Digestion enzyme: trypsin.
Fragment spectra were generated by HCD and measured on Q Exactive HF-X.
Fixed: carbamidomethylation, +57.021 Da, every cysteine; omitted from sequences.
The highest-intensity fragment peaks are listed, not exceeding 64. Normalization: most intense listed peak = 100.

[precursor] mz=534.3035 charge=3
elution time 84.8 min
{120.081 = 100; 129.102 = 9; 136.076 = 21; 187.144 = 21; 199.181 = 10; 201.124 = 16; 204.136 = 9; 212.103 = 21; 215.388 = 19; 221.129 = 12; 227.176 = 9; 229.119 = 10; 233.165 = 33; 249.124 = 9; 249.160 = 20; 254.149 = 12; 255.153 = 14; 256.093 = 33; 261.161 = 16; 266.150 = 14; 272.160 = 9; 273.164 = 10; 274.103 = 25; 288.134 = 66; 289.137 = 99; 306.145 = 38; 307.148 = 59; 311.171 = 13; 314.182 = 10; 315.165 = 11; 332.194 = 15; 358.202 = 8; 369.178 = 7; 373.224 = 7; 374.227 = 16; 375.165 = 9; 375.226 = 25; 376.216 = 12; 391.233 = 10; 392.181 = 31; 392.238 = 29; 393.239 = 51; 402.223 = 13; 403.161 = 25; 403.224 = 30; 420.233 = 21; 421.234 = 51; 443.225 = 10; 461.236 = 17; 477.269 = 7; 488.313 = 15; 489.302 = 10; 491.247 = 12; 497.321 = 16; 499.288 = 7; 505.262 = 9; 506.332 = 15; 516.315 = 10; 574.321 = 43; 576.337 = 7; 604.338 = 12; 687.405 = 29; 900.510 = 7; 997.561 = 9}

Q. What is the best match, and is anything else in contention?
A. LYDIVPNVLLEQGK
Probability correct: 0.99
Also possible: -

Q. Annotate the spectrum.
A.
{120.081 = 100 none; 129.102 = 9 y1-H2O; 136.076 = 21 Imm-Y; 187.144 = 21 none; 199.181 = 10 none; 201.124 = 16 none; 204.136 = 9 y2; 212.103 = 21 none; 215.388 = 19 none; 221.129 = 12 none; 227.176 = 9 none; 229.119 = 10 none; 233.165 = 33 none; 249.124 = 9 none; 249.160 = 20 a2; 254.149 = 12 none; 255.153 = 14 none; 256.093 = 33 none; 261.161 = 16 none; 266.150 = 14 none; 272.160 = 9 none; 273.164 = 10 none; 274.103 = 25 none; 288.134 = 66 none; 289.137 = 99 none; 306.145 = 38 none; 307.148 = 59 none; 311.171 = 13 none; 314.182 = 10 y3-H2O; 315.165 = 11 y3-NH3; 332.194 = 15 y3; 358.202 = 8 none; 369.178 = 7 none; 373.224 = 7 none; 374.227 = 16 none; 375.165 = 9 none; 375.226 = 25 none; 376.216 = 12 none; 391.233 = 10 none; 392.181 = 31 b3; 392.238 = 29 none; 393.239 = 51 none; 402.223 = 13 none; 403.161 = 25 none; 403.224 = 30 none; 420.233 = 21 none; 421.234 = 51 none; 443.225 = 10 y4-H2O; 461.236 = 17 y4; 477.269 = 7 a4; 488.313 = 15 none; 489.302 = 10 none; 491.247 = 12 none; 497.321 = 16 none; 499.288 = 7 y9 2+; 505.262 = 9 b4; 506.332 = 15 none; 516.315 = 10 none; 574.321 = 43 y5; 576.337 = 7 a5; 604.338 = 12 b5; 687.405 = 29 y6; 900.510 = 7 y8; 997.561 = 9 y9}

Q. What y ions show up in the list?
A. y2, y3, y4, y5, y6, y8 and y9.

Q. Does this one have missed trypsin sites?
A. No missed cleavages.

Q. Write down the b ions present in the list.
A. b3, b4 and b5.